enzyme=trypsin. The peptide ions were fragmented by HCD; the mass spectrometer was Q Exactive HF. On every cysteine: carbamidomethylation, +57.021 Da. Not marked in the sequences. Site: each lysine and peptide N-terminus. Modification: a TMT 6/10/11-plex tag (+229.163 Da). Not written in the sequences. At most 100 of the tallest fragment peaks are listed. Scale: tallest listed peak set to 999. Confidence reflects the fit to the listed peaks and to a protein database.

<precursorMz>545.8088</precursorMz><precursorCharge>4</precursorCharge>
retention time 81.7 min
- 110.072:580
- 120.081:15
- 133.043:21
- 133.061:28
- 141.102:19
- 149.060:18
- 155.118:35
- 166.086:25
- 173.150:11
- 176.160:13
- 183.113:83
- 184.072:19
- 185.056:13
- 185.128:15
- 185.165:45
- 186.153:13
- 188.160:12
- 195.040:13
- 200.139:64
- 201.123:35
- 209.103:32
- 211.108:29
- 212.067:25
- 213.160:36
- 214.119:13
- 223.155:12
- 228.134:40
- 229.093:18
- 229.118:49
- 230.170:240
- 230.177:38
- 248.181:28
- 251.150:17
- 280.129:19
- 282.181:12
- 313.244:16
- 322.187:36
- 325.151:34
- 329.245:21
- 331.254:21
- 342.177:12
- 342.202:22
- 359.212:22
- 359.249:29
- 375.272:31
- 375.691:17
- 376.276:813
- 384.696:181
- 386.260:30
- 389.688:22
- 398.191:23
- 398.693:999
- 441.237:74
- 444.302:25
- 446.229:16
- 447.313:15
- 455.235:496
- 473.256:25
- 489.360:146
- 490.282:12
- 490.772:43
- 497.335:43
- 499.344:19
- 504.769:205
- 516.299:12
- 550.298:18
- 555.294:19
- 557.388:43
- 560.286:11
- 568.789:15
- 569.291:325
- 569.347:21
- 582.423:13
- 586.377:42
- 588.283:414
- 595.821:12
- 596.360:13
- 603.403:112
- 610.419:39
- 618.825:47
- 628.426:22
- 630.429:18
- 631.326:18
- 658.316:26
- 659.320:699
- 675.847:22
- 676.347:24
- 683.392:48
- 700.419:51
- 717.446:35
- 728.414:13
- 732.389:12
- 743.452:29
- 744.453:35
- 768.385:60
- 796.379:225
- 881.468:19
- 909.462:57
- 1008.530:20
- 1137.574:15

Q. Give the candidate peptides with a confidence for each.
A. ENDAHLVEVNLNNIK
How sure: confident, 99%

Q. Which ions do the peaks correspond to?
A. 398.693 = b5²⁺, 376.276 = y1, 659.320 = b4, 110.072 = H immonium, 455.235 = b6²⁺, 588.283 = b3, 569.291 = b8²⁺, 230.170 = tag ion, 796.379 = b5, 504.769 = b7²⁺, 489.360 = y2, 603.403 = y3, 200.139 = NL-CO internal, 768.385 = a5, 909.462 = b6, 700.419 = y4-NH3, 229.118 = VE internal, 618.825 = b9²⁺, 185.165 = LV-CO internal, 586.377 = y3-NH3, 228.134 = NL internal, 322.187 = AHL internal, 213.160 = LV internal, 717.446 = y4, 201.123 = VE-CO internal, 209.103 = AH internal, 359.249 = y1-NH3, 211.108 = VE-H2O internal, 473.256 = b2, 676.347 = b10²⁺ 13C, 389.688 = b5-H2O²⁺, 675.847 = b10²⁺, 342.202 = LVE internal, 359.212 = b1, 1008.530 = b7, 881.468 = a6, 631.326 = a4, 229.093 = NN internal, 251.150 = HL internal, 446.229 = b6-H2O²⁺, 1137.574 = b8, 214.119 = VN internal, 732.389 = b11²⁺, 342.177 = NLN internal, 223.155 = HL-CO internal, 560.286 = a3

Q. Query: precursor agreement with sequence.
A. Since the calculated m/z is 545.8073, the error works out to +2.7 ppm.

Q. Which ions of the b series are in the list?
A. b1, b2, b3, b4, b5, b6, b7, b8, b9, b10 and b11.

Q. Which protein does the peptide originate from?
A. Tropomodulin-3 (TMOD3, Q9NYL9), residues 195 to 209.